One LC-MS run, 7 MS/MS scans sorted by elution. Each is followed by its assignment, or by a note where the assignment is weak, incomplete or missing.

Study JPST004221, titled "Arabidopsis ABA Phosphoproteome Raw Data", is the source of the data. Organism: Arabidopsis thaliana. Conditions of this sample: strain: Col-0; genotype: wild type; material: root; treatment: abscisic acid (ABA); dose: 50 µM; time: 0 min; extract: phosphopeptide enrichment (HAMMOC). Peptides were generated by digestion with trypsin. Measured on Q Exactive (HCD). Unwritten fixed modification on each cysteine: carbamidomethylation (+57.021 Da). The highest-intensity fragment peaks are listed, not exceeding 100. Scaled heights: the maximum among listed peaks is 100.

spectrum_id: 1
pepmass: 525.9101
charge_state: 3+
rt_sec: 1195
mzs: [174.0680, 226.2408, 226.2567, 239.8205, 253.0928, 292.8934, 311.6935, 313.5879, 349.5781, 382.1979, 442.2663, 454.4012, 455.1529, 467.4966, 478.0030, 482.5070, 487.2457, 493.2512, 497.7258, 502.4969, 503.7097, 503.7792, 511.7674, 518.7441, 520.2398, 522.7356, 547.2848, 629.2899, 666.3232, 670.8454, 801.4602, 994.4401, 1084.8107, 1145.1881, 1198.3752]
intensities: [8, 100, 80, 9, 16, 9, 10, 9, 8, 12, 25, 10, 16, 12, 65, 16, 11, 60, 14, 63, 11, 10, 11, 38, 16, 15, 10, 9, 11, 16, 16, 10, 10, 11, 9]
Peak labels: b2+ 253.09, y4+ 442.27, b4+ 455.15, prec-H3PO4+++ 493.25, y8++ 503.78, b9-H3PO4++ 518.74, prec-NH3+++ 520.24, b12-H3PO4++ 666.32, y12-H3PO4++ 670.85
Top candidate: HDSDDKLRS[+79.9663]PPTK
Conf.: 99%
Calculated mass: 1574.7090 Da

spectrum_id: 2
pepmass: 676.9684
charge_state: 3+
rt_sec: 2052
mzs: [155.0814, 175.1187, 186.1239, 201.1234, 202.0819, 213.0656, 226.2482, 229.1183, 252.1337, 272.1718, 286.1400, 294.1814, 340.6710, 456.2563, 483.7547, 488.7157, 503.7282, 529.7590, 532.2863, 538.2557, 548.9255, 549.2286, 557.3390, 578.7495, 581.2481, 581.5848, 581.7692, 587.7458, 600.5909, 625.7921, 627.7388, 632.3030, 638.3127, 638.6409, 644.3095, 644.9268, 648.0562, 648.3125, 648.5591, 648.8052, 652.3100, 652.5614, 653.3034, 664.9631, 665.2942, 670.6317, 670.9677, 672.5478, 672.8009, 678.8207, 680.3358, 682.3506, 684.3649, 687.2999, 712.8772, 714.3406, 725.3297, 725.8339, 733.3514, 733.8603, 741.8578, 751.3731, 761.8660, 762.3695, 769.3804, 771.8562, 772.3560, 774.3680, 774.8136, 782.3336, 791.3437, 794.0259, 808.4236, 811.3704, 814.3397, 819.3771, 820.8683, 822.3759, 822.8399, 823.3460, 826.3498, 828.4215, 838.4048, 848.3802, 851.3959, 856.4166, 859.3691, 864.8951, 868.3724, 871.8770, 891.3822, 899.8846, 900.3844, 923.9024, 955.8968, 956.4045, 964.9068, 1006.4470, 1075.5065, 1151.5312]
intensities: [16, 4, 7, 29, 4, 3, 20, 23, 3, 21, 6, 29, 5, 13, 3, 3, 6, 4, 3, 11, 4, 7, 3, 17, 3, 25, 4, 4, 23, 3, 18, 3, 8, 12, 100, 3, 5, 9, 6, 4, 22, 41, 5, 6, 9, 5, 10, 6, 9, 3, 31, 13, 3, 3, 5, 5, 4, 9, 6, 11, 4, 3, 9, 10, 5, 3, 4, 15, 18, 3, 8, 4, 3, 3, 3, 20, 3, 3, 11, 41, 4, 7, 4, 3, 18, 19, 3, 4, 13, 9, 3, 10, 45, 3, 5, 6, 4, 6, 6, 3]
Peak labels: y2+ 294.18, b4+ 456.26, y9-H3PO4++ 538.26, y10-H3PO4++ 581.77, prec-H3PO4+++ 644.31, prec-H2O+++ 670.97, b6+ 682.35, b7-H2O+ 751.37, b14-H3PO4++ 761.87, b14-H3PO4++ iso1 762.37, b7+ 769.38, b15-H3PO4++ 819.38, a8+ 828.42, b8-H2O+ 838.40, b8+ 856.42, y9-H3PO4+ 1075.51, b11-H3PO4+ 1151.53
Top candidate: RLGEPESSPS[+79.9663]EKENDFK
Conf.: 90%
Calculated mass: 2027.8837 Da

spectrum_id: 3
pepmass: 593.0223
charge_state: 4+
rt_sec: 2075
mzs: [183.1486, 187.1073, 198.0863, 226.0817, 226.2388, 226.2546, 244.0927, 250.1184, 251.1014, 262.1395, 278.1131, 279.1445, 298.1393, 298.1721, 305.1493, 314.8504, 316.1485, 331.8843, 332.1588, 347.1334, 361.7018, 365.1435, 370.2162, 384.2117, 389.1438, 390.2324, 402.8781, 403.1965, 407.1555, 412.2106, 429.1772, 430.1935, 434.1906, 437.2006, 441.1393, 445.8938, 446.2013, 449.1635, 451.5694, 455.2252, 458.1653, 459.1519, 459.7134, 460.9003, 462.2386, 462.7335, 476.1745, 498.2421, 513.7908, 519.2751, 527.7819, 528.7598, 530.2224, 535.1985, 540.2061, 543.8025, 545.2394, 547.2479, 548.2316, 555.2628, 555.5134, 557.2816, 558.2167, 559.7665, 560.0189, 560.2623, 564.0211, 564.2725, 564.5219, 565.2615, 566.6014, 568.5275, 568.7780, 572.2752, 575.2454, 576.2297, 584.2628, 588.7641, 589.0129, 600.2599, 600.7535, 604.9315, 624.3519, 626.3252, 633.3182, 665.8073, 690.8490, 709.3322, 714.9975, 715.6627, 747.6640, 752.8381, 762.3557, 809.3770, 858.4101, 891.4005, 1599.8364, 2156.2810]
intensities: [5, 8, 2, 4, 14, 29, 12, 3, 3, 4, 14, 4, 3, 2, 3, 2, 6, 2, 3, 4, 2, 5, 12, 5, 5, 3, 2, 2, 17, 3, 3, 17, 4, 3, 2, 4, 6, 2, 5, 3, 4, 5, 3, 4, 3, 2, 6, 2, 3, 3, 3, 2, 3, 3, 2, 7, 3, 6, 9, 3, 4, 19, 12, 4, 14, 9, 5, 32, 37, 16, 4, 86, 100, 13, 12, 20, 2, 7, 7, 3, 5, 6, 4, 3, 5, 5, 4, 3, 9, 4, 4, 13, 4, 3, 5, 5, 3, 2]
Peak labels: y3-NH3++ 187.11, y2+ 262.14, b4++ 279.14, internal PIS 298.17, b6++ 384.21, y3+ 390.23, b3-NH3+ 403.20, y7-H2O++ 437.20, y7++ 446.20, b8-H2O++ 462.24, b8-NH3++ 462.73, y4+ 519.28, b9++ 527.78, y9-H3PO4++ 545.24, b4+ 557.28, prec-H3PO4++++ 568.53, prec-H3PO4++++ iso1 568.78, prec-NH3++++ 588.76, prec-NH3++++ iso1 589.01, y15+++ 604.93, b11-H3PO4++ 626.33, y5+ 633.32, y11-H3PO4++ 665.81, b12-H3PO4++ 690.85, y12-H3PO4++ 709.33, y18+++ 747.66, y13-H3PO4++ 752.84, y6+ 762.36, y14-H3PO4++ 809.38, y7+ 891.40
Top candidate: KYQHPISSLQS[+79.9663]EEENEKDK
Conf.: 95%
Calculated mass: 2368.0584 Da

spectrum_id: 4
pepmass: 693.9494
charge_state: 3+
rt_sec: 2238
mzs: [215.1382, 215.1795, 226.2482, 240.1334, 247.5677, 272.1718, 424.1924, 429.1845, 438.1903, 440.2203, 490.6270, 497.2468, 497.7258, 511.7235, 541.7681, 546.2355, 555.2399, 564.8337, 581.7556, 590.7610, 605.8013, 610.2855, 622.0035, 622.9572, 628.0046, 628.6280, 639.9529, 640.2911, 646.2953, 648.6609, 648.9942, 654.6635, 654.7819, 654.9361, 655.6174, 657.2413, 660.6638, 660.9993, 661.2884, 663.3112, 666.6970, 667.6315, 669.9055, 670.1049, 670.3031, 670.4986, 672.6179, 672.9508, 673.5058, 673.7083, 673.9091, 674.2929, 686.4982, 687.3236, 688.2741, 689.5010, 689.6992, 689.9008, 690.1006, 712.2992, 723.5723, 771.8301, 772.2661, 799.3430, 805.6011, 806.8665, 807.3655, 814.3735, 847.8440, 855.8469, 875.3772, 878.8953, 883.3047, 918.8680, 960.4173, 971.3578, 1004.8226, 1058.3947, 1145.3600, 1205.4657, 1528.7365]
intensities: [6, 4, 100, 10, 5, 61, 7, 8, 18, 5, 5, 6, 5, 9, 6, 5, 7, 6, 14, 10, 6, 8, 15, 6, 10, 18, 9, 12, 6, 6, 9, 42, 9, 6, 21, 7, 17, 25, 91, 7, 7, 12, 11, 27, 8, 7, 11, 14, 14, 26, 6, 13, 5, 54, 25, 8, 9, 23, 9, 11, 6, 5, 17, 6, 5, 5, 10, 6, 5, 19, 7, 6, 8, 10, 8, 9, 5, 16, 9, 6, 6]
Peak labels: b2-NH3+ 240.13, y2+ 272.17, b7-H2O++ 429.18, b7++ 438.19, b4-H3PO4+ 440.22, b8++ 511.72, b10-H3PO4++ 541.77, b9-H2O++ 546.24, b9++ 555.24, b10-H2O++ 581.76, b10++ 590.76, b11-H3PO4++ 605.80, b11++ 654.78, y5+ 657.24, prec-H3PO4+++ 661.29, b12-H3PO4++ 663.31, prec-CH4SO+++ 672.62, prec-CH4SO+++ iso1 672.95, y6-H3PO4+ 674.29, prec-NH3+++ 688.27, b12++ 712.30, y13++ 771.83, y6+ 772.27, b15-H3PO4++ 855.85, b7+ 875.38, y7-NH3+ 883.30, y9-H3PO4+ 960.42, y8+ 971.36, y9+ 1058.39, y10+ 1205.47
Top candidate: KQS[+79.9663]NLSHFSAQDAM[+15.9949]S[+79.9663]PR
Conf.: 75%
Lower-ranked matches: KQSNLS[+79.9663]HFSAQDAM[+15.9949]S[+79.9663]PR - 20%
The site of the modification is ambiguous.

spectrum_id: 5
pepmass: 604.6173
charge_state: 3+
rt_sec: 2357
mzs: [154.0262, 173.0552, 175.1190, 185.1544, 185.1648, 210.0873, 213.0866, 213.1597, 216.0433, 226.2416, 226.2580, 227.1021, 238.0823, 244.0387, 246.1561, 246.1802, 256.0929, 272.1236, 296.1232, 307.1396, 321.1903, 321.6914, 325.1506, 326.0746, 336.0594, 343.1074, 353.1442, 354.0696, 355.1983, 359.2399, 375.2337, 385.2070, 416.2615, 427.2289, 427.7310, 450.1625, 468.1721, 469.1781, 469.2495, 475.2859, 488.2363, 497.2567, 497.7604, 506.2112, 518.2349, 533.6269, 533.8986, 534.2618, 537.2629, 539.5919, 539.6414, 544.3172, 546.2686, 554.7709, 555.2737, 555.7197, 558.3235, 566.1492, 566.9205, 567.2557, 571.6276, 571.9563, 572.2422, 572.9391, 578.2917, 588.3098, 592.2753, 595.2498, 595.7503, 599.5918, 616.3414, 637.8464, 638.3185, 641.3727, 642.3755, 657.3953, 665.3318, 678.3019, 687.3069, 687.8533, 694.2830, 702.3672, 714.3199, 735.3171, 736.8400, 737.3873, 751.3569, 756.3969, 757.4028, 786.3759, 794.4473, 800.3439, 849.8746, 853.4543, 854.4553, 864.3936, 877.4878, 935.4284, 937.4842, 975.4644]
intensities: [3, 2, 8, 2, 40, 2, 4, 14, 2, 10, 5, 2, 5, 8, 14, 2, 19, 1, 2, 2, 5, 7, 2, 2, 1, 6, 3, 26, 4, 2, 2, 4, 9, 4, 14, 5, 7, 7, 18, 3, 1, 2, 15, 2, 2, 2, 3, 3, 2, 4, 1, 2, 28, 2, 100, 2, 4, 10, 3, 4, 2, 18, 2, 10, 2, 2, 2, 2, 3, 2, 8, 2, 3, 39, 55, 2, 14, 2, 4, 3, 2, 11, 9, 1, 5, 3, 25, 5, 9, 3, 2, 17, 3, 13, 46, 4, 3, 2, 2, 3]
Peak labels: a2+ 185.16, b2+ 213.16, y2+ 246.18, internal VGD 272.12, internal PEK 355.20, b4+ 385.21, y4+ 475.29, y8-H3PO4++ 488.24, y13+++ 533.90, y5-H3PO4+ 558.32, y14+++ 566.92, y14+++ iso1 567.26, prec-H3PO4+++ 571.96, y6-H3PO4+ 657.40, y11-H3PO4++ 665.33, y11++ 714.32, y13-H3PO4++ 751.36, y7-H3PO4+ 794.45, y13++ 800.34, y14++ 849.87, y8-H3PO4+ 975.46
Top candidate: LVGDPEKT[+79.9663]HVT[+79.9663]TQVK
Conf.: 95%
Calculated mass: 1810.8267 Da

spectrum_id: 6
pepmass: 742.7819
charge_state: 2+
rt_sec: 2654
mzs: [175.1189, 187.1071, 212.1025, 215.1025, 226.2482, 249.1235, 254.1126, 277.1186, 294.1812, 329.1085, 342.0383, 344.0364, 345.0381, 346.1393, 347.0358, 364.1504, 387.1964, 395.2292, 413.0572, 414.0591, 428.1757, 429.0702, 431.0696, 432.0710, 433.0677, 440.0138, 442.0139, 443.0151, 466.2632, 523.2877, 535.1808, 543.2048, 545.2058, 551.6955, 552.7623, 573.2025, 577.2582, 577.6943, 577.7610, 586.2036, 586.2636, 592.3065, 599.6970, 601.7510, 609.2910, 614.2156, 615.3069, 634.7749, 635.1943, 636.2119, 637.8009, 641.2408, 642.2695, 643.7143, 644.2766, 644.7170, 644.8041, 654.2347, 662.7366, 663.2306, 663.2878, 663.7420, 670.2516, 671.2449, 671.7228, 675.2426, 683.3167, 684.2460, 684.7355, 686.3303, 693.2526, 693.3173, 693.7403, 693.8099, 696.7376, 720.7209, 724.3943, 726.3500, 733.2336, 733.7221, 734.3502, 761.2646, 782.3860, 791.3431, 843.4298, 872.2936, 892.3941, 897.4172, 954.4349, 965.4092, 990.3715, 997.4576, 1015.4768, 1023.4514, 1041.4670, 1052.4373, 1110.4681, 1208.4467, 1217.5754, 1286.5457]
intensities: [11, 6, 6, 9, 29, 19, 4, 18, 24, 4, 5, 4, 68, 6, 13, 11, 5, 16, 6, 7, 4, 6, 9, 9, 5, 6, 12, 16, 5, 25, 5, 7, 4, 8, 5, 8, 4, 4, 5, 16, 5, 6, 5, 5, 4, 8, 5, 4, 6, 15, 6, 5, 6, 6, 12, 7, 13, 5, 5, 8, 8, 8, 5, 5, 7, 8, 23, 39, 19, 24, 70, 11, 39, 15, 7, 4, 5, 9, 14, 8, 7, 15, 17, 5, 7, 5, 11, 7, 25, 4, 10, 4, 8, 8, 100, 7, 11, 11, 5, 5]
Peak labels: y1+ 175.12, a2+ 249.12, b2+ 277.12, b3-H2O+ 346.14, b3+ 364.15, y5+ 573.20, y7-H3PO4+ 663.29, y7+ 761.26, y8-H3PO4+ 791.34, y8-NH3+ 872.29, y9-H3PO4+ 892.39, y9+ 990.37, y11-H3PO4+ 1110.47, y11+ 1208.45
Top candidate: FESMTQGMGS[+79.9663]SSR
Conf.: 30%
Lower-ranked matches: FESMTQGMGSSS[+79.9663]R - 30%; FESMTQGMGSS[+79.9663]SR - 30%
The site of the modification is ambiguous.

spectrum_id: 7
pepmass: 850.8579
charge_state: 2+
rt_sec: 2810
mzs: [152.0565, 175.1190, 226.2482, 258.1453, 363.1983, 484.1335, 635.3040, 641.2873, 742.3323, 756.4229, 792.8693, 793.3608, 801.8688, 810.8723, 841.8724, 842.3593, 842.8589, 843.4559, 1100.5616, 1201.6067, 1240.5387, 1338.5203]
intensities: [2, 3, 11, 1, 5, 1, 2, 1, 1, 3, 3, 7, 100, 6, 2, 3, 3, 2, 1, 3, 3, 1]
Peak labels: y1+ 175.12, y3+ 363.20, y10-H3PO4++ 635.30, y5+ 641.29, prec-H3PO4++ 801.87, prec-NH3++ 842.36, prec-NH3++ iso1 842.86, b10-H3PO4+ 1240.54, b10+ 1338.52
Top candidate: FGEQQS[+79.9663]FRYDSTR
Conf.: 90%
Calculated mass: 1699.6992 Da